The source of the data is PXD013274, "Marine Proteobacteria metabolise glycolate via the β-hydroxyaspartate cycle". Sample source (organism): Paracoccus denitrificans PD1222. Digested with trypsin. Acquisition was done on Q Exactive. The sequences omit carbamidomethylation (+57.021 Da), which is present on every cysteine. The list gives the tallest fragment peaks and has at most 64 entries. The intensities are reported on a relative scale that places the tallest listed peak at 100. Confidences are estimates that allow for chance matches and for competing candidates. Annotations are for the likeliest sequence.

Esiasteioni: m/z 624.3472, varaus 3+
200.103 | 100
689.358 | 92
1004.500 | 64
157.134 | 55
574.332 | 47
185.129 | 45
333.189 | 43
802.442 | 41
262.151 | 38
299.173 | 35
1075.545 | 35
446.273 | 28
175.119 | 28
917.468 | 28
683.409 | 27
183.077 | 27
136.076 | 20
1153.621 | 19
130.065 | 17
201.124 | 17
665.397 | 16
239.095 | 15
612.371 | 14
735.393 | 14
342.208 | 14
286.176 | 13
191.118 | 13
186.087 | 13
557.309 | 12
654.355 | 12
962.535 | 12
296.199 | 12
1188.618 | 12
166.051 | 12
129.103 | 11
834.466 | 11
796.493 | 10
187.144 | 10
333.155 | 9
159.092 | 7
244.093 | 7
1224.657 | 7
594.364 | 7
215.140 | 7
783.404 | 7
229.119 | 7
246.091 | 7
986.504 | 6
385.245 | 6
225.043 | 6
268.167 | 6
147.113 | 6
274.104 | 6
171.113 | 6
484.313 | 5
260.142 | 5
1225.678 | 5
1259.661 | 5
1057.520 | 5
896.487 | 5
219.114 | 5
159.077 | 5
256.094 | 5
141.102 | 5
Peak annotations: {"y1": 175.119, "y2": 262.151, "y3": 333.189, "y4": 446.273, "y5": 574.332, "y6": 689.358, "y7": 802.442, "y8": 917.468, "y9": 1004.500, "y10": 1075.545, "y11": 1188.618, "y12": 1259.661, "b2": 200.103, "b3": 299.173, "b6": 612.371, "b7": 683.409, "b8": 796.493, "y5-NH3": 557.309, "y10-H2O": 1057.520, "b2-NH3": 183.077, "b6-H2O": 594.364, "b7-H2O": 665.397, "internal-LA-CO": 157.134, "internal-AS": 159.077, "internal-LA": 185.129, "internal-TL-CO": 187.144, "internal-VT": 201.124, "internal-TL": 215.140, "internal-DI": 229.119, "internal-DQ": 244.093, "internal-ASD-H2O": 256.094, "internal-TLA-H2O": 268.167, "internal-ASD": 274.104, "internal-TLA": 286.176, "internal-VTLA": 385.245}
Best hit: AQVVTLALASDIDQIASR (very high, 99%)
Monoisotopic mass: 1870.0160 Da | Precursor mass error: +2.0 ppm | Intensity explained: 76% | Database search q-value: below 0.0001 | Neutral mass: 1870.020 Da | Order taken from the database: A1-Q2, V4-L6